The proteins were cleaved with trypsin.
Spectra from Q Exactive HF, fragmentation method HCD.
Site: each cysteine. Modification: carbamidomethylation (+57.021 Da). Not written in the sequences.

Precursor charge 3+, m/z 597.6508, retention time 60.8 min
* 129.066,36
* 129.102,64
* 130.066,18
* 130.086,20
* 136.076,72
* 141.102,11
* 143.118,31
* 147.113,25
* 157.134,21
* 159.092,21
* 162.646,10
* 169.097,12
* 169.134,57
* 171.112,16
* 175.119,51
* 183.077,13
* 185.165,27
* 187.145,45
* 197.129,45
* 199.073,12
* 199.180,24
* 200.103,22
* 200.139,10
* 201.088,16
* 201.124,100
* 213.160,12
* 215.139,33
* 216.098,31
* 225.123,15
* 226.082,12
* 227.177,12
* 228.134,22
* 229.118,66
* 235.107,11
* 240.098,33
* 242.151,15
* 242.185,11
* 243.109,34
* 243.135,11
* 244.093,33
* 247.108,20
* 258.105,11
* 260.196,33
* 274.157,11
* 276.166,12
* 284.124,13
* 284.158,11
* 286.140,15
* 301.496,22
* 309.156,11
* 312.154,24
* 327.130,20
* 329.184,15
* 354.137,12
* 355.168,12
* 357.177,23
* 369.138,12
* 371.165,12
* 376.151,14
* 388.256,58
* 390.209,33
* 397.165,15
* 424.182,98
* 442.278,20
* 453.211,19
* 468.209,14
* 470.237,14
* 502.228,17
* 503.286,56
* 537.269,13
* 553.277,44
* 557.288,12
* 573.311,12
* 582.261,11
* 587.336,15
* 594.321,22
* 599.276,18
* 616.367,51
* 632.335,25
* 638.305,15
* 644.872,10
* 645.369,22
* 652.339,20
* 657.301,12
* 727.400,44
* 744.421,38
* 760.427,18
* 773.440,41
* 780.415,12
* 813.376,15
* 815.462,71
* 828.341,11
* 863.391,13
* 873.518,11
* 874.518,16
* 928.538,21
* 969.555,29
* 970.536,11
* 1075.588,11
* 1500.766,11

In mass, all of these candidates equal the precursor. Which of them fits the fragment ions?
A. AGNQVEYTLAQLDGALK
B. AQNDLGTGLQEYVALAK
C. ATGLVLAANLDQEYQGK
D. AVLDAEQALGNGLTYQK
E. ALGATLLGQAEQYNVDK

The answer is AGNQVEYTLAQLDGALK, option A. The number of matched b and y ions is 14 for A, 3 for B, 1 for C, 2 for D and 3 for E.

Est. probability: 0.99
Assigned peaks: 129.07 [b(2)], 129.10 [y(1)-H2O], 130.09 [y(1)-NH3], 136.08 [imm(Y)], 147.11 [y(1)], 226.08 [b(3)-NH3], 242.15 [internal GAL], 242.19 [y(2)-H2O], 243.11 [b(3)], 244.09 [internal DGA], 260.20 [y(2)], 286.14 [internal LDG], 354.14 [b(4)-NH3], 357.18 [internal QVE], 371.17 [b(4)], 388.26 [y(4)], 453.21 [b(5)-NH3], 470.24 [b(5)], 503.29 [y(5)], 582.26 [b(6)-NH3], 599.28 [b(6)], 616.37 [y(6)], 652.34 [y(12)-H2O++], 727.40 [y(7)-NH3], 744.42 [y(7)], 815.46 [y(8)], 863.39 [b(8)], 928.54 [y(9)]
Probably mixed in: EQEIAETIIKELGGTR, charge 3, m/z 596.33; its peaks: 175.12 [y(1)], 276.17 [y(2)], 390.21 [y(4)], 632.34 [y(6)], 760.43 [y(7)], 873.52 [y(8)]